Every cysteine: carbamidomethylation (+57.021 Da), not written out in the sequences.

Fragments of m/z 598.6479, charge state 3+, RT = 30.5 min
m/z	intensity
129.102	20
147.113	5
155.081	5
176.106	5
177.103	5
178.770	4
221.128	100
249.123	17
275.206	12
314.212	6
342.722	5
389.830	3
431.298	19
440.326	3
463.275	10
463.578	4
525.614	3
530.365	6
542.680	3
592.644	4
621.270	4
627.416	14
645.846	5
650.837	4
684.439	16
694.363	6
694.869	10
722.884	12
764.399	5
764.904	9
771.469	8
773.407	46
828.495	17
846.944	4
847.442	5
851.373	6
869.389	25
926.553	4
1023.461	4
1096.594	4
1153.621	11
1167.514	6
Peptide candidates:
  TFTGPHGGGGPGSGPVGVKK | firm, 99%
Calculated monoisotopic mass: 1792.9220 Da; Error: -0.1 ppm; Bonds covered: 14 of 19; Protein match: Probable glycine dehydrogenase (decarboxylating) subunit 2 (gcvPB, A0ABM5LYY3); Position in protein: 274-293; Taxon: Bacillus atrophaeus
Fragment assignments:
* 147.113 = y1
* 275.206 = y2
* 431.298 = y4
* 530.365 = y5
* 627.416 = y6
* 314.212 = y6(2+)
* 684.439 = y7
* 342.722 = y7(2+)
* 771.469 = y8
* 828.495 = y9
* 463.275 = y10(2+)
* 1153.621 = y14
* 645.846 = y15(2+)
* 722.884 = y17(2+)
* 773.407 = y18(2+)
* 846.944 = y19(2+)
* 249.123 = b2
* 869.389 = b10
* 1023.461 = b12
* 1167.514 = b14
* 129.102 = y1-18
* 764.399 = y18-18(2+)
* 851.373 = b10-18
* 221.128 = a2
* 592.644 = parent-18(3+)
* 155.081 = internal GP
* 764.904 = y18-18(2+) M+1
* 847.442 = y19(2+) M+1

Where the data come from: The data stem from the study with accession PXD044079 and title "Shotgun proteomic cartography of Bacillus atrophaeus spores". The biological source of the sample is Bacillus atrophaeus ATCC 9372. Experimental condition: strain: ATCC 9372; material: spores; extract: SDS-PAGE single band, trypsin digest. Protease used: trypsin. Run on Q Exactive HF.